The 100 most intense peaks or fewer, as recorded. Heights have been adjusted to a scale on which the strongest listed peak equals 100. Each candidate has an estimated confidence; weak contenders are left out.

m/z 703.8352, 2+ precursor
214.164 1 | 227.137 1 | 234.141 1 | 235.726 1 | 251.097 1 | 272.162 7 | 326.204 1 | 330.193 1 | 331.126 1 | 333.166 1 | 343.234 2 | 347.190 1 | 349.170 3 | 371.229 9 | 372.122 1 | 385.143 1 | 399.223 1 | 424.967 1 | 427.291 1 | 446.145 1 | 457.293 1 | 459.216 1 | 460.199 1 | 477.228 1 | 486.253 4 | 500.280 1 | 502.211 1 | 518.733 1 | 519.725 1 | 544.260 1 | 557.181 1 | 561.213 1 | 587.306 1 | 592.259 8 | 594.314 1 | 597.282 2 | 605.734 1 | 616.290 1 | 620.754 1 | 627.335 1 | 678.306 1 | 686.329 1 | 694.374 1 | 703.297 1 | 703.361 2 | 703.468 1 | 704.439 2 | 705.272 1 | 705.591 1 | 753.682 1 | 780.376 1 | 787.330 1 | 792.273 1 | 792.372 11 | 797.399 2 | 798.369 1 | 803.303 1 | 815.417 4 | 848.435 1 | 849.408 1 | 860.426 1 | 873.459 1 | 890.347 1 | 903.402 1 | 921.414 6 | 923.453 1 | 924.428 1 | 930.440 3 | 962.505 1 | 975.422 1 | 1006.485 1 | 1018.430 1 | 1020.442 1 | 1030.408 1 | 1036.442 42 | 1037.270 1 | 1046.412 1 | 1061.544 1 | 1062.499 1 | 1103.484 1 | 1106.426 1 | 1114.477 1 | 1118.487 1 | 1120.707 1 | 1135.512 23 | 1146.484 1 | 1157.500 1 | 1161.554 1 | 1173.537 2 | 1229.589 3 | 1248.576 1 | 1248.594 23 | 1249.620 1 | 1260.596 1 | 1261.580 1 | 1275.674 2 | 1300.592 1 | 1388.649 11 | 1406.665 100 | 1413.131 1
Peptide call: SALVDEK[+72.0211]DQDSK (fairly high)
Modifications: lactylation on K7 | Formula: C57H95N15O26 | Calculated monoisotopic mass: 1405.6573 Da | Precursor mass error: -1.0 ppm | Share of listed intensity explained: 83% | Bond coverage: 9 of 11 | Protein: Glutaredoxin-related protein 5, mitochondrial (Glrx5, Q80Y14) | Protein positions: 141-152 | Species: Mus musculus | Precursor neutral mass: 1405.656 Da | Order not fixed by the main ion series: S1-A2, S11-K12
Ion assignments:
m/z 1406.665: parent
m/z 1036.442: y(8)
m/z 1135.512: y(9)
m/z 1248.594: y(10)
m/z 792.372: y(6)
m/z 371.229: b(4)
m/z 592.259: y(5)
m/z 272.162: b(3)
m/z 921.414: y(7)
m/z 815.417: b(7)
m/z 486.253: b(5)
m/z 349.170: y(3)
m/z 930.440: b(8)
m/z 597.282: b(6)-H2O
m/z 1173.537: b(10)
m/z 797.399: b(7)-H2O
m/z 343.234: a(4)
m/z 616.290: y(10)-NH3^2+
m/z 903.402: y(7)-H2O
m/z 1018.430: y(8)-H2O
m/z 477.228: y(4)
m/z 234.141: y(2)
m/z 460.199: y(4)-NH3
m/z 544.260: int(VDEK[+72.0211])
m/z 331.126: int(QDS)
m/z 1118.487: y(9)-NH3
m/z 518.733: y(8)^2+
m/z 459.216: y(4)-H2O
m/z 399.223: int(ALVD)

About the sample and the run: Source organism: Mus musculus. Sample conditions: material: kidney. Proteins were subjected to digestion with trypsin. MS used: timsTOF Pro. These are deconvoluted peaks, so an ion of higher charge, the precursor included, can appear at its 1+ m/z.